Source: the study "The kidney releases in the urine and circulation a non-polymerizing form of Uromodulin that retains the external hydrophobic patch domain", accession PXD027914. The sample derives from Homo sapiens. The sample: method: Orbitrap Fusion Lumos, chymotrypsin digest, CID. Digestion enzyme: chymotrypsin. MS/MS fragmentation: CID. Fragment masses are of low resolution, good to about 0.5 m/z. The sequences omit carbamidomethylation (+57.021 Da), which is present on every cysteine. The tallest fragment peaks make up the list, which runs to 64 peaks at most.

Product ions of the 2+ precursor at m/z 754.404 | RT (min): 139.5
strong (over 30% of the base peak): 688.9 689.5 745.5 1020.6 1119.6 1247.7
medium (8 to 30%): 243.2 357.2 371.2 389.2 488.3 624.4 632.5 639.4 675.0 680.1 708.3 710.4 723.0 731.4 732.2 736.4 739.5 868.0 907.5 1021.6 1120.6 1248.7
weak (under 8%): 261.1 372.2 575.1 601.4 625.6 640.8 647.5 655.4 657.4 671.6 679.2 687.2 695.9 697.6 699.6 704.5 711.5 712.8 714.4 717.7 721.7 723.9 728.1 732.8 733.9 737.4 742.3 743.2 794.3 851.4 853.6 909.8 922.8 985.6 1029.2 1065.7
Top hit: VDVDDLHIIVQEL
Certainty: 99%
Formula: C67H110N16O23
Theoretical neutral mass: 1506.7930 Da
Cleavages seen: 8 of 12
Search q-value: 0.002
Source protein: von Willebrand factor A domain-containing protein 1 (VWA1, Q6PCB0)
Residues: 193-205
Fragment annotation: b10+ (1119.6); b12++ (688.9); b9+ (1020.6); b11+ (1247.7); p-H2O++ (745.5); b10+ 13C (1120.6); b9+ 13C (1021.6); y3-H2O+ (371.2); b11++ (624.4); y3+ (389.2); y4+ (488.3); b8+ (907.5); b11+ 13C (1248.7); y2-H2O+ (243.2); y7+ (851.4); y2+ (261.1); y6+ (714.4); y11++ (647.5); b6+ (657.4); b7+ (794.3); y5+ (601.4)